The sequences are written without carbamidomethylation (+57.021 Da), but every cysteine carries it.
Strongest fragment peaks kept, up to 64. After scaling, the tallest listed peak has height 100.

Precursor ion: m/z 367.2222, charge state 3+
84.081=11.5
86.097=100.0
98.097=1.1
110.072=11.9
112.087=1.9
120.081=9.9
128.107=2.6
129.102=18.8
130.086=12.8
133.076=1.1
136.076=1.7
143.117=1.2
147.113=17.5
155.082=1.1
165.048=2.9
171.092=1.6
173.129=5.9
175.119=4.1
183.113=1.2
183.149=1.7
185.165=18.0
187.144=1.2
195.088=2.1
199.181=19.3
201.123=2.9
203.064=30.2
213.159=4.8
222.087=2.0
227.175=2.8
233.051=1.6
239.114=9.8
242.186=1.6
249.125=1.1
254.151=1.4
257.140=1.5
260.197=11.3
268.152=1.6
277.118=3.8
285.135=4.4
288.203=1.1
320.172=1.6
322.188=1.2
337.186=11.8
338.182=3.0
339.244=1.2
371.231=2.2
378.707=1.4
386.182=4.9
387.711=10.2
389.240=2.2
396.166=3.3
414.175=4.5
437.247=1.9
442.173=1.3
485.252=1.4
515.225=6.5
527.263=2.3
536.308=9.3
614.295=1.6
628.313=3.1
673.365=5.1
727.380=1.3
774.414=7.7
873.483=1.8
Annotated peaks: 147.113 [y1 +K], 260.197 [y2 +L], 389.240 [y3 +E], 536.308 [y4 +F], 673.365 [y5 +H], 337.186 [y5++], 774.414 [y6 +T], 387.711 [y6++], 873.483 [y7 +V], 437.247 [y7++], 227.175 [b2 +LL], 129.102 [y1-H2O], 130.086 [y1-NH3], 242.186 [y2-H2O], 371.231 [y3-H2O], 378.707 [y6-H2O++], 199.181 [a2], 173.129 [int. VT-CO], 183.113 [int. VT-H2O], 185.165 [int. LV-CO], 201.123 [int. VT], 213.159 [int. LV], 239.114 [int. TH], 249.125 [int. FE-CO], 257.140 [int. HF-CO], 277.118 [int. FE], 285.135 [int. HF], 320.172 [int. VTH-H2O], 338.182 [int. VTH], 386.182 [int. THF], 396.166 [int. HFE-H2O], 414.175 [int. HFE], 485.252 [int. VTHF], 515.225 [int. THFE], 527.263 [int. HFEL], 84.081 [imm(K-NH3)], 86.097 [imm(L/I)], 110.072 [imm(H)], 120.081 [imm(F)]
Putative peptide: LLVTHFELK
Conf.: very high, 99%
Mods: none; Formula: C53H86N12O13; Calculated monoisotopic mass: 1098.6437 Da; Mass error: +0.9 ppm; Measured neutral mass: 1098.645 Da; Residues whose order the peaks leave open: none

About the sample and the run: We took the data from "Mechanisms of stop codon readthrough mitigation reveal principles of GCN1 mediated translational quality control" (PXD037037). Organisms in this study: Caenorhabditis elegans and Homo sapiens. Digested with trypsin. These are HCD spectra acquired on Q Exactive HF.